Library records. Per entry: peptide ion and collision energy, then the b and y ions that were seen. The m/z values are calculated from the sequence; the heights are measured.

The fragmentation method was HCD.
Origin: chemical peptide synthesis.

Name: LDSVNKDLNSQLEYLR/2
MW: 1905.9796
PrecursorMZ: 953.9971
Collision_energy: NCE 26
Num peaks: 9
451.266 182 y3
746.891 272 y12^2
772.384 182 b7
839.942 999 y14^2
908.484 182 y7
1022.527 272 y8
1135.611 182 y9
1250.638 454 y10
1492.775 91 y12

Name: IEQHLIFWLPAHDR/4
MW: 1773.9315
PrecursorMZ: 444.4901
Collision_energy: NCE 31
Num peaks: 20
175.119 100 y1
214.106 50 y3^2
243.134 30 b2
290.146 30 y2
298.151 340 y5^2
354.693 50 y6^2
427.205 110 y3
447.733 10 y7^2
498.242 130 y4
508.251 130 b4
521.267 20 y8^2
595.295 999 y5
621.336 130 b5
639.356 20 b10^2
708.379 100 y6
734.420 30 b6
881.488 30 b7
894.458 40 y7
1041.526 10 y8
1067.567 20 b8

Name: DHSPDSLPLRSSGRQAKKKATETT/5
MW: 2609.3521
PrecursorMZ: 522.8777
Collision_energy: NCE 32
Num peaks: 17
120.066 709 y1
221.113 100 y2
253.093 999 b2
320.122 30 b6^2
340.125 350 b3
437.178 10 b4
552.205 70 b5
553.314 20 y10^2
611.650 10 b17^3
620.353 320 y17^3
639.237 150 b6
658.048 10 y18^3
687.059 40 y19^3
697.047 20 b19^3
703.392 50 y13^2
720.726 20 b20^3
725.401 50 y20^3

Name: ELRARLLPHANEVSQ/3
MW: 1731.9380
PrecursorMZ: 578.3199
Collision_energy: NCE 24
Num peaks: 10
147.076 333 y1
234.108 555 y2
333.177 14 y3
426.774 14 b7^2
543.830 42 b9^2
579.349 28 b10^2
636.370 42 b11^2
700.891 361 b12^2
750.426 999 b13^2
793.942 555 b14^2

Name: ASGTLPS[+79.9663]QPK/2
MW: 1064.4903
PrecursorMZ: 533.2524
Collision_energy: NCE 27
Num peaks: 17
147.113 390 y1
159.076 470 b2
216.098 60 b3
244.166 280 y2
317.146 390 b4
318.641 110 y5^2
372.224 70 y3
375.183 160 y6^2
430.230 290 b5
454.218 90 y8^2
497.734 90 y9^2
539.223 110 y4
636.275 999 y5
749.359 380 y6
850.407 200 y7
907.428 390 y8
994.461 50 y9

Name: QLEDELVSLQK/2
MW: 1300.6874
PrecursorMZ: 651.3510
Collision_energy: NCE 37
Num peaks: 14
147.113 252 y1
242.150 285 b2
275.171 384 y2
371.193 66 b3
388.255 274 y3
475.287 999 y4
574.356 483 y5
615.262 11 b5
687.440 296 y6
728.346 22 b6
816.483 143 y7
931.509 209 y8
1060.552 230 y9
1173.636 33 y10

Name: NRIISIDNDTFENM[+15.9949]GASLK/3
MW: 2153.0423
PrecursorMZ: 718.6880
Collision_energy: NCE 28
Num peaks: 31
147.113 310 y1
260.197 130 y2
271.151 90 b2
347.229 410 y3
368.687 60 y7^2
384.235 130 b3
418.266 70 y4
433.208 90 y8^2
475.287 310 y5
497.319 959 b4
506.742 280 y9^2
521.270 130 b9^2
557.266 80 y10^2
571.794 270 b10^2
584.352 420 b5
622.323 330 y6
697.436 629 b6
709.849 150 b12^2
736.366 789 y7
812.462 639 b7
840.388 140 b14^2
865.408 999 y8
904.418 60 b16^2
926.505 270 b8
1012.477 879 y9
1041.532 519 b9
1113.525 270 y10
1142.580 480 b10
1228.551 110 y11
1289.648 160 b11
1418.691 100 b12

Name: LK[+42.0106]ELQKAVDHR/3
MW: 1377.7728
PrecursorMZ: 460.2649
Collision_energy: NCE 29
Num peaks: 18
175.119 140 y1
284.197 290 b2
299.159 50 y5^2
312.178 999 y2
363.206 40 y6^2
391.742 10 b6^2
413.239 190 b3
427.205 100 y3
427.261 40 b7^2
483.778 120 y8^2
534.308 50 b9^2
548.299 350 y9^2
597.310 310 y5
633.352 559 y10^2
654.382 50 b5
725.405 140 y6
853.464 60 y7
966.548 30 y8

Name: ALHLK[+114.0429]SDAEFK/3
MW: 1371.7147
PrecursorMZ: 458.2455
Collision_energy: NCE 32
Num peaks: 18
147.113 450 y1
185.128 130 b2
294.181 999 y2
322.187 879 b3
339.208 20 b5^2
348.664 10 y6^2
423.224 170 y3
435.271 320 b4
440.238 10 b7^2
494.261 599 y4
526.275 30 y8^2
594.804 180 y9^2
609.288 330 y5
651.346 60 y10^2
677.409 10 b5
696.320 589 y6
938.458 80 y7
1051.542 60 y8

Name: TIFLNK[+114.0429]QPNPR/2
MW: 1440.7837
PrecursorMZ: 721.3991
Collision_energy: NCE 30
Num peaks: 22
175.119 50 y1
215.139 579 b2
272.172 240 y2
362.207 420 b3
386.215 60 y3
427.236 40 y6^2
475.292 40 b4
483.267 999 y4
484.257 240 y7^2
540.799 110 y8^2
585.817 20 b9^2
589.334 20 b5
611.326 460 y5
614.333 380 y9^2
670.875 20 y10^2
831.472 50 b6
853.464 400 y6
959.531 50 b7
967.507 919 y7
1080.591 500 y8
1170.627 20 b9
1227.659 519 y9

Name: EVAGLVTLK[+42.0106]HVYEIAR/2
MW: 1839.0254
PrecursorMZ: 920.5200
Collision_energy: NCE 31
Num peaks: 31
175.119 120 y1
229.118 160 b2
246.156 80 y2
300.155 50 b3
357.177 230 b4
359.240 180 y3
470.261 320 b5
488.283 120 y4
529.293 50 y8^2
569.329 70 b6
585.835 50 y9^2
636.359 180 y10^2
651.346 320 y5
670.377 40 b7
685.893 150 y11^2
742.435 20 y12^2
750.414 250 y6
770.946 150 y13^2
783.461 20 b8
806.464 210 y14^2
855.999 20 y15^2
887.473 769 y7
953.567 10 b9
1057.579 579 y8
1090.625 30 b10
1170.663 360 y9
1271.711 999 y10
1370.779 480 y11
1483.863 60 y12
1540.885 70 y13
1611.922 60 y14